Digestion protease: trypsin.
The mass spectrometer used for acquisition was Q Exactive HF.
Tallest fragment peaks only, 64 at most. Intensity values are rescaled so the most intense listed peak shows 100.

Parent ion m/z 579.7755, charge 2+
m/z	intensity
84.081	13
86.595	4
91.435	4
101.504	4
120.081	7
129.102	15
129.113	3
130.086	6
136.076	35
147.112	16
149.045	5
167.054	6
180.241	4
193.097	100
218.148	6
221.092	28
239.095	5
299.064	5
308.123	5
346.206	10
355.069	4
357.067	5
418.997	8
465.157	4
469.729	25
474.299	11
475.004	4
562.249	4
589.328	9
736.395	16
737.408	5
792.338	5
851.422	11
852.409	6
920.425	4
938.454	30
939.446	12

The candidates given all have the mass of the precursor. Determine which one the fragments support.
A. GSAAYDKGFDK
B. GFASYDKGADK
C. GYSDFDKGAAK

Answer: C
Matched fragment ions of the b and y series: 1 for A, 1 for B and 11 for C.

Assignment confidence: 99%
Fragment assignments: 147.112 y1, 218.148 y2, 346.206 y4, 474.299 y5, 589.328 y6, 736.395 y7, 851.422 y8, 938.454 y9, 469.729 y9 2+, 221.092 b2, 308.123 b3, 129.102 y1-H2O, 130.086 y1-NH3, 193.097 a2, 465.157 int. SDFD, 84.081 imm(K-NH3), 120.081 imm(F), 136.076 imm(Y)